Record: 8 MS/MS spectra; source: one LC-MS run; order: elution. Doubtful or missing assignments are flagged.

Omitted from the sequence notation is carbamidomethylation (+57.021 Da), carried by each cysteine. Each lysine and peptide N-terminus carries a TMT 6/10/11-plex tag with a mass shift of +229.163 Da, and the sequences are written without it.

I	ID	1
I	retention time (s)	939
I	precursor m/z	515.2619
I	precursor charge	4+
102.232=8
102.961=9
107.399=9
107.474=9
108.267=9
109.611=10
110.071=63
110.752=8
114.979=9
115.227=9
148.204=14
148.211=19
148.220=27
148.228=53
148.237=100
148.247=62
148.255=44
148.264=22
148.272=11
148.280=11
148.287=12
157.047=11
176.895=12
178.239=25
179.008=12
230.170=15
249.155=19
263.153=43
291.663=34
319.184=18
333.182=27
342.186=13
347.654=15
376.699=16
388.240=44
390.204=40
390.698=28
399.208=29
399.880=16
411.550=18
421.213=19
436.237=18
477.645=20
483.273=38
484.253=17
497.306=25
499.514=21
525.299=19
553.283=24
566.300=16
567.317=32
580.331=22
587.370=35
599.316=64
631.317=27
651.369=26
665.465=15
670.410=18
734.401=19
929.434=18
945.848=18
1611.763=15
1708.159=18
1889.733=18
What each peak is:
580.331	y3
651.369	y4
631.317	y10++
421.213	y10+++
388.240	b2
525.299	b3
263.153	b3++
291.663	b4++
342.186	b5++
399.208	b6++
587.370	y4-CH4SO
599.316	y10-CH4SO++
333.182	b5-H2O++
390.204	b6-H2O++
390.698	b6-NH3++
553.283	b10-H2O++
497.306	a3
110.071	immonium H
230.170	whole tag
Best candidate: SAHGTNPASAHM(+15.99)AGM(+15.99)K
How sure: probable

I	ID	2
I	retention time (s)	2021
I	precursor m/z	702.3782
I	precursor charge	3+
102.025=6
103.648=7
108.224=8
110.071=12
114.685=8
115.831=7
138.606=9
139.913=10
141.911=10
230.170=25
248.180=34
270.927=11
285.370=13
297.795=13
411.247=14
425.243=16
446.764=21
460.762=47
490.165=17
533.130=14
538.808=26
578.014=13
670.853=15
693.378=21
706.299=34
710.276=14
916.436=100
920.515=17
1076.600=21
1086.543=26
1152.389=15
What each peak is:
706.299	y6
916.436	y8
1086.543	y10
425.243	b7++
920.515	b8
460.762	b8++
1076.600	b10
538.808	b10++
110.071	immonium H
230.170	whole tag
Best candidate: HVSPAGAAVGIPLSEDEAR
How sure: probable

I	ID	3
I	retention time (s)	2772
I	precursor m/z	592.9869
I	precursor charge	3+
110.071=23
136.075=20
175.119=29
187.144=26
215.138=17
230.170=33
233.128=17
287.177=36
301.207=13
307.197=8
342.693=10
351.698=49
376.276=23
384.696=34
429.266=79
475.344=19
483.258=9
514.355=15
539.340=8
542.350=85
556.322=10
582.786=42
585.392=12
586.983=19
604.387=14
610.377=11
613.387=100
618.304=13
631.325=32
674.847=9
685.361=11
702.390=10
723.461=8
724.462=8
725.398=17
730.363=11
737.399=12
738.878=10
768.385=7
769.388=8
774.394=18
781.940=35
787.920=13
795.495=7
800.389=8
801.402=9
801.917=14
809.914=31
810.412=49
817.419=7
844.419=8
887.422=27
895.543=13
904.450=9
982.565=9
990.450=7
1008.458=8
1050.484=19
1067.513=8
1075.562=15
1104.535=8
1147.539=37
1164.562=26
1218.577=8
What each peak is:
175.119	y1
287.177	y4++
702.390	y5
351.698	y5++
817.419	y6
904.450	y7
1067.513	y8
1164.562	y9
582.786	y9++
618.304	y10++
674.847	y11++
738.878	y12++
301.207	b1
429.266	b2
542.350	b3
613.387	b4
1075.562	b8
737.399	b11++
801.917	b12++
556.322	y4-NH3
685.361	y5-NH3
342.693	y5-H2O++
800.389	y6-NH3
887.422	y7-NH3
1050.484	y8-NH3
1147.539	y9-NH3
1218.577	y10-NH3
730.363	y12-NH3++
514.355	a3
585.392	a4
586.983	p-H2O+++
136.075	immonium Y
230.170	whole tag
Best candidate: AQLAPYSDELRER
How sure: confident

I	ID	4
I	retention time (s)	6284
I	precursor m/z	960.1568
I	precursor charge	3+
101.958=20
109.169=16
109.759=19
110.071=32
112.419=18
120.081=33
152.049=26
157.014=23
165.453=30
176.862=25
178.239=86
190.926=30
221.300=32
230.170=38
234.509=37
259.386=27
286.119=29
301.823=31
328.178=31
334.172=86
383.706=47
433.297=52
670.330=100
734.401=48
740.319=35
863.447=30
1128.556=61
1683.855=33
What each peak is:
433.297	y2
734.401	y4
863.447	y5
1128.556	y7
110.071	immonium H
120.081	immonium F
230.170	whole tag
Best candidate: TQTVCTFTNGALVQHQEWDGK
How sure: possible

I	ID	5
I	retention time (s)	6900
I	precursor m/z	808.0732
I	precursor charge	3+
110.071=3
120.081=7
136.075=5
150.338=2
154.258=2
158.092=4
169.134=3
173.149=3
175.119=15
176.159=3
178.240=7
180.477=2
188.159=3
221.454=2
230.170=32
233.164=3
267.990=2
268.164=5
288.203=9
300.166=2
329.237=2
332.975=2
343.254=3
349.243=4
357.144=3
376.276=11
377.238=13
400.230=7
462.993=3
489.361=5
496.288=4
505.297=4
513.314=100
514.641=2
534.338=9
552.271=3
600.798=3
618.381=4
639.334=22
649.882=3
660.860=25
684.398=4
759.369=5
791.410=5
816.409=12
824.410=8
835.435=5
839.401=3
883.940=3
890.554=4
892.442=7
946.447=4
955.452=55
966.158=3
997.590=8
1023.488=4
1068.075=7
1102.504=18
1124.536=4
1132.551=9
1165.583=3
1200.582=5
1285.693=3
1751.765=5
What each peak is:
175.119	y1
513.314	y5
791.410	y7
660.860	y10++
892.442	y14++
1023.488	y16++
377.238	b1
639.334	b3
824.410	b5
1102.504	b7
816.409	b10++
955.452	b12++
158.092	y1-NH3
300.166	y3-NH3
496.288	y5-NH3
946.447	b12-H2O++
349.243	a1
268.164	internal-PVA
120.081	immonium F
136.075	immonium Y
230.170	whole tag
Best candidate: FFDANYDGKDYDPVAAR
How sure: probable

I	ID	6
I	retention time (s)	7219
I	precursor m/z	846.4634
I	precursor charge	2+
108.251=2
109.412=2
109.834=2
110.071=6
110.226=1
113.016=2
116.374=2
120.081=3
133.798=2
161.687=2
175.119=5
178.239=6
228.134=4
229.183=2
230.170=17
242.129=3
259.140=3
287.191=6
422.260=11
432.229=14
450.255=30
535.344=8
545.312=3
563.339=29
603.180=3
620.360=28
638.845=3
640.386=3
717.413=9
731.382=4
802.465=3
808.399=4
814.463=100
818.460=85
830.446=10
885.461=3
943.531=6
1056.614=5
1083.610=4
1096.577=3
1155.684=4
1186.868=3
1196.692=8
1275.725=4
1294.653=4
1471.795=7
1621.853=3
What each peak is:
175.119	y1
432.229	b2
545.312	b3
731.382	b5
830.446	b6
943.531	b7
1056.614	b8
1155.684	b9
259.140	y2-NH3
1083.610	y11-CH4SO
1196.692	y12-CH4SO
814.463	p-CH4SO++
230.170	whole tag
Best candidate: SDIGEVILVGGM(+15.99)TR
How sure: probable

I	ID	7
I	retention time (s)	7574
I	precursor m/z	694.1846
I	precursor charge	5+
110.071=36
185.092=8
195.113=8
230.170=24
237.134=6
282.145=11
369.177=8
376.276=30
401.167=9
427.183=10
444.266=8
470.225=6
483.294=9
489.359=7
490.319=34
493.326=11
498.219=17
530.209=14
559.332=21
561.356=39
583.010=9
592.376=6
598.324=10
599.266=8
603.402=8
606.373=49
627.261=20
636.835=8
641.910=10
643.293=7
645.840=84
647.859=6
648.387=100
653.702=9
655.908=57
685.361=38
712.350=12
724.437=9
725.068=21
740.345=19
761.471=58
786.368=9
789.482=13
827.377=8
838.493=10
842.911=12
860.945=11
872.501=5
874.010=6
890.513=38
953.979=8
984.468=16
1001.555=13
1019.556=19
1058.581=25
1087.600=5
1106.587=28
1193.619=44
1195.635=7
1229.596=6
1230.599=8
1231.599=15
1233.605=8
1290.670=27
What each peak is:
376.276	y1
489.359	y2
603.402	y3
789.482	y4
1001.555	y6
1058.581	y7
1195.635	y8
598.324	y8++
647.859	y9++
860.945	y13++
953.979	y15++
444.266	b2
493.326	b5++
606.373	b7++
655.908	b8++
724.437	b9++
483.294	b9+++
838.493	b11++
559.332	b11+++
874.010	b12++
583.010	b12+++
653.702	b14+++
725.068	b16+++
427.183	internal-PDVD
110.071	immonium H
230.170	whole tag
Best candidate: VDIKAPEVHLDAPDVDVHGPDWNLK
How sure: confident

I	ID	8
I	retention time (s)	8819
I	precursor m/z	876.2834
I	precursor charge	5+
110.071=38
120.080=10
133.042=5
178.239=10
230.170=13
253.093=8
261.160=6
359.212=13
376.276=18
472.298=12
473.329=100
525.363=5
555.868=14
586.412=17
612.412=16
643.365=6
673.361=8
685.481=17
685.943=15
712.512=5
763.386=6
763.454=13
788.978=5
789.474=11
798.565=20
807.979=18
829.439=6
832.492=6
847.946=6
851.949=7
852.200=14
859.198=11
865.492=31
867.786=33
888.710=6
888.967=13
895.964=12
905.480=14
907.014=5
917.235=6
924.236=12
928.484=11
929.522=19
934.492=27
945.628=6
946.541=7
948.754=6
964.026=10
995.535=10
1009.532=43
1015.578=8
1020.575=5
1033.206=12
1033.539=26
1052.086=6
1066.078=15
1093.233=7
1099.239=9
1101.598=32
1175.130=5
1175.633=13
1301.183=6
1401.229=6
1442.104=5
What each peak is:
376.276	y1
473.329	y2
586.412	y3
685.481	y4
798.565	y5
945.628	y6
788.978	y12++
832.492	y13++
946.541	y15++
359.212	b1
472.298	b2
555.868	b6++
612.412	b7++
685.943	b8++
807.979	b10++
865.492	b11++
929.522	b12++
1009.532	b13++
1066.078	b14++
1101.598	b15++
1175.130	b16++
829.439	b17+++
1301.183	b18++
867.786	b18+++
905.480	b19+++
1401.229	b20++
934.492	b20+++
1033.206	b23+++
1099.239	b25+++
253.093	internal-HD
261.160	internal-IF
110.071	immonium H
120.080	immonium F
133.042	immonium C(cam)
230.170	whole tag
1033.539	b23+++ isotope
1175.633	b16++ isotope
Best candidate: EIPAKIIFEDDQCLAFHDISPQAPTHFLVIPK
How sure: confident

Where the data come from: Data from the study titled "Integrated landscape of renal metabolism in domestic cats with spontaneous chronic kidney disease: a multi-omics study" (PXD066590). The sample is from Felis catus. Digestion was done with trypsin. Acquisition instrument: Orbitrap Fusion Lumos.